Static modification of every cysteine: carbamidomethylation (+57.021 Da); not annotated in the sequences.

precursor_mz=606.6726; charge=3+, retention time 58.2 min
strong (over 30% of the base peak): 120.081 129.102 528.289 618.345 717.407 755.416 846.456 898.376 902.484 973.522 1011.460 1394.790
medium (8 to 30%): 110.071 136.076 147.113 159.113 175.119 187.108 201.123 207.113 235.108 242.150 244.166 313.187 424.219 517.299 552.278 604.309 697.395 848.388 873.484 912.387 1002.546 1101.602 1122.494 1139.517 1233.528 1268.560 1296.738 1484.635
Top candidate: KYPNTLVGVEVTGAELK
Confidence: high
Precursor mass error: +1.4 ppm
Explained intensity: 33%
Cleavages seen: 8 of 16
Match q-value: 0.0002
Termini: one end was not made by the enzyme
Labelled peaks: 129.102 y1-H2O | 136.076 imm(Y) | 147.113 y1 | 517.299 y5 | 604.309 b5 | 618.345 y6 | 755.416 y15-NH3 2+ | 846.456 y8 | 873.484 b8 | 1002.546 y10 | 1101.602 b10

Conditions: Proteolytic enzyme: trypsin. The measurements were made on Orbitrap Exploris 480.